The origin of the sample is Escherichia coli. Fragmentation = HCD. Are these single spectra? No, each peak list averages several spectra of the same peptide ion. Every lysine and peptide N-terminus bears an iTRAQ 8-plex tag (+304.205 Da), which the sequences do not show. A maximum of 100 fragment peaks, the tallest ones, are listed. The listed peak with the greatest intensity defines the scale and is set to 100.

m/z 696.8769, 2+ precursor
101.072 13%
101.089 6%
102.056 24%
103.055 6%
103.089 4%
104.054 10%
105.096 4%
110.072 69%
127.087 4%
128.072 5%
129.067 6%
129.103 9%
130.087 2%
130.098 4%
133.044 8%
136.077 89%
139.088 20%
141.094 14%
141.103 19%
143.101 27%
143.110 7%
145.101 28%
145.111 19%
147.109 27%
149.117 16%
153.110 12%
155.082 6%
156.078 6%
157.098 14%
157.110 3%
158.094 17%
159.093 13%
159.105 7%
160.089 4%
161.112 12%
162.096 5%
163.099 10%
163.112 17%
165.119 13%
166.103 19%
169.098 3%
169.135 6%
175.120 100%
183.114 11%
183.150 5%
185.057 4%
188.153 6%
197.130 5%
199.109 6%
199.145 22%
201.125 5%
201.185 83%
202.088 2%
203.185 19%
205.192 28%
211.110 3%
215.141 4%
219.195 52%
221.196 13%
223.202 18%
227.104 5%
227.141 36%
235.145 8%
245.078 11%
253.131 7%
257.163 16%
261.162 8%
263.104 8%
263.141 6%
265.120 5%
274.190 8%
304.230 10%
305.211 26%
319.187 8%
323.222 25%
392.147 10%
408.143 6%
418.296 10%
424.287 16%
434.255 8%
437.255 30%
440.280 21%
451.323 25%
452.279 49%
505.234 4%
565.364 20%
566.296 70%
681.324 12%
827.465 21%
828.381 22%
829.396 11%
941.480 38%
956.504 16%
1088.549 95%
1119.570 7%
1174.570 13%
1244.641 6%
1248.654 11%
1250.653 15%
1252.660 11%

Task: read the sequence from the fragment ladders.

Precursor at m/z 696.8769 and 2+, hence neutral mass 1391.739 Da.

y series, read from the C-terminus, beginning at water plus a proton (19.018):
y1 175.120: +156.102 = R
y2 274.190: +99.070 = V
y3 437.255: +163.065 = Y
y4 566.296: +129.041 = E
y5 681.324: +115.028 = D
y6 828.381: +147.057 = F
y7 941.480: +113.099 = L/I
From the final y ion to the full peptide (MH+): 451.27 = F with the terminal +304.21

Reading the b ions from the N-terminus, with a proton (1.007) as the start:
b1 452.279: +451.272 = F with the terminal +304.21
b2 565.364: +113.085 = L/I
b4 827.465: +262.101 = possibly D + F
b5 956.504: +129.039 = E
b6 1119.570: +163.066 = Y
Whole peptide (MH+, less water) minus the last b ion: 255.17 = possibly R + V

The matching peptide is FLFDEYVR; 1391.739 Da is its calculated mass. Caveat: nothing in these steps tells L from I.

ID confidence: 0.99
What each peak is: {"102.056": "imm E", "136.077": "imm Y", "157.110": "y1-H2O", "158.094": "y1-NH3", "175.120": "y1", "257.163": "y2-NH3", "274.190": "y2", "305.211": "tag ion", "392.147": "int. FDE", "408.143": "int. DEY", "424.287": "a1", "437.255": "y3", "452.279": "b1", "505.234": "int. LFDE", "565.364": "b2", "566.296": "y4", "681.324": "y5", "827.465": "b4", "828.381": "y6", "829.396": "y6 M+1", "941.480": "y7", "956.504": "b5", "1119.570": "b6"}